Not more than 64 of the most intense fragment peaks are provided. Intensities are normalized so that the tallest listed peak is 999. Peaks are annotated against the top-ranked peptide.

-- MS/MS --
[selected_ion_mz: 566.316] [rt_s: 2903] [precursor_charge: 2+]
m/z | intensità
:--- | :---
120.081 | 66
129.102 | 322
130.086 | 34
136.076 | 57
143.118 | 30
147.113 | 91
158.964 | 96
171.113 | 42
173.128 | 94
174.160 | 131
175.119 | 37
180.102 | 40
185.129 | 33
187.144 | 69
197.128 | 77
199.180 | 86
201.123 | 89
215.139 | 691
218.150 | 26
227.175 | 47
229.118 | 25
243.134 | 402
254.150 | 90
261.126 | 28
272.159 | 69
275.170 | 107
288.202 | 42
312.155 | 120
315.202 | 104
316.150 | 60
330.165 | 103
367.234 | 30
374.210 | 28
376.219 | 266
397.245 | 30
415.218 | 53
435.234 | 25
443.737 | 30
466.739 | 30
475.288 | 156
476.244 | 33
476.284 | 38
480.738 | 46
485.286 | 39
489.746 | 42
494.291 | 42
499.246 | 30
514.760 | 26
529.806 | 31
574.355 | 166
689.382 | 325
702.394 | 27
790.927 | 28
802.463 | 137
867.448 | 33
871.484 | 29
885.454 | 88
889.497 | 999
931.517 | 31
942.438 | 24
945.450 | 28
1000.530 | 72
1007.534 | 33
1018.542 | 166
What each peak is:
mz,ion
147.113,y1+
218.150,y2+
275.170,y3+
376.219,y4+
475.288,y5+
574.355,y6+
689.382,y7+
802.463,y8+
889.497,y9+
1018.542,y10+
243.134,b2+
330.165,b3+
129.102,y1-H2O+
130.086,y1-NH3+
201.123,y2-NH3+
871.484,y9-H2O+
1000.530,y10-H2O+
312.155,b3-H2O+
215.139,a2+
229.118,internal LD
316.150,internal SLD
415.218,internal SLDV
Best candidate: LESLDVVTGAK, probability 0.99
Modified residues: none
Monoisotopic mass: 1130.6183 Da

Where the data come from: Protease for the digest: trypsin. These spectra were measured on Q Exactive HF.